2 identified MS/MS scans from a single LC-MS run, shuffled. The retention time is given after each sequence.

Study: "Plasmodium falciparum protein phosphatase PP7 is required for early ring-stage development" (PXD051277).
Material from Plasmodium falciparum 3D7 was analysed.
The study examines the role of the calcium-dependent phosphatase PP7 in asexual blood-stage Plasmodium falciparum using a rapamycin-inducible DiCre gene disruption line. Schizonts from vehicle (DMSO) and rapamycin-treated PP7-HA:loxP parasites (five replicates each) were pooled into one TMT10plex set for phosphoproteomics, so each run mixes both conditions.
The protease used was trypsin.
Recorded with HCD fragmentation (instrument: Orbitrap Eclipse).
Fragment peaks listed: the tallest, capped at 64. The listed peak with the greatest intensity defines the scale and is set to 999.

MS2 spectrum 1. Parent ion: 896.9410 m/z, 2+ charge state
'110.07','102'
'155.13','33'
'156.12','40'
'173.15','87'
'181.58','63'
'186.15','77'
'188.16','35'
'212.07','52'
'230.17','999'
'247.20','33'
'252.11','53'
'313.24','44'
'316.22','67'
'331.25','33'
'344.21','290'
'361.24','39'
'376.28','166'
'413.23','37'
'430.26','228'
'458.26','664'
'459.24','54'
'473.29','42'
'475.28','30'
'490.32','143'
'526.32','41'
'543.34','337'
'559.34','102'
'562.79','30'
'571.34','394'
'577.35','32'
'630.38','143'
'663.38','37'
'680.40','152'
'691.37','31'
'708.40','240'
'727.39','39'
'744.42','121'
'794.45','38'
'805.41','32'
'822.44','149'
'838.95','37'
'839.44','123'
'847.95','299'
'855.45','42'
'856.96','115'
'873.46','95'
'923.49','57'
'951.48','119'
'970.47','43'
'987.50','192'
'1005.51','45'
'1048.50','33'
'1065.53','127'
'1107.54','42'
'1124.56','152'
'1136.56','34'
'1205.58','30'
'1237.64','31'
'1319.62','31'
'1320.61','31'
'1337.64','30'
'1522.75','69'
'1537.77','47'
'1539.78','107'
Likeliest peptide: [+229.1629]-NNLHNENAS[+79.9663]NK[+229.1629]
Conf.: 99%
Other possibilities: n/a
Annotated peaks:
376.28 y1
490.32 y2
344.21 b1
458.26 b2
571.34 b3
708.40 b4
822.44 b5
951.48 b6
1065.53 b7
1136.56 b8
473.29 y2-NH3
559.34 y3-H3PO4
630.38 y4-H3PO4
744.42 y5-H3PO4
873.46 y6-H3PO4
987.50 y7-H3PO4
1124.56 y8-H3PO4
562.79 y8-H3PO4^2+
1237.64 y9-H3PO4
691.37 b4-NH3
805.41 b5-NH3
1048.50 b7-NH3
1205.58 b9-H3PO4
1319.62 b10-H3PO4
316.22 a1
430.26 a2
543.34 a3
680.40 a4
794.45 a5
923.49 a6
847.95 prec-H3PO4^2+
252.11 HN internal
110.07 immonium H
230.17 intact tag
Retention time: 25.2 min

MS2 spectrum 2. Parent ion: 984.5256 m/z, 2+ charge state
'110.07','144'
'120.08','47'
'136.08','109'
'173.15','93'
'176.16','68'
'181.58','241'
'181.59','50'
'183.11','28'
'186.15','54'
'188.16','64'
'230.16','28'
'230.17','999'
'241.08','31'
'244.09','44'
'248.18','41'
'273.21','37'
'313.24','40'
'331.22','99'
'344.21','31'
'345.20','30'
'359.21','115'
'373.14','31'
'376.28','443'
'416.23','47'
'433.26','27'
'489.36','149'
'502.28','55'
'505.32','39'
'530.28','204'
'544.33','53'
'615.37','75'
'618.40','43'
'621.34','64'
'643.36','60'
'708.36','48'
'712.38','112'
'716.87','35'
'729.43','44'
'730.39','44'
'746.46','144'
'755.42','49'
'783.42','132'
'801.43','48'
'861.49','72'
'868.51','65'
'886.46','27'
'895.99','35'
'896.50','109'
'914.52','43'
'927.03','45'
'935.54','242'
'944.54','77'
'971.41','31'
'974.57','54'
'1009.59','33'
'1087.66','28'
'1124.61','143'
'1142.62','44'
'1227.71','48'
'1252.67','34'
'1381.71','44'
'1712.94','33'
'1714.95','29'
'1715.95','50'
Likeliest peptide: [+229.1629]-EGNLS[+79.9663]AIIDQEIK[+229.1629]
Conf.: 99%
Other possibilities: n/a
Annotated peaks:
376.28 y1
489.36 y2
618.40 y3
746.46 y4
861.49 y5
974.57 y6
1087.66 y7
544.33 y7^2+
359.21 b1
416.23 b2
530.28 b3
643.36 b4
729.43 y4-NH3
1227.71 y9-H3PO4
712.38 b5-H3PO4
783.42 b6-H3PO4
896.50 b7-H3PO4
1009.59 b8-H3PO4
1124.61 b9-H3PO4
1252.67 b10-H3PO4
1381.71 b11-H3PO4
331.22 a1
502.28 a3
615.37 a4
935.54 prec-H3PO4^2+
244.09 DQ internal
373.14 DQE internal
230.17 intact tag
Retention time: 131.2 min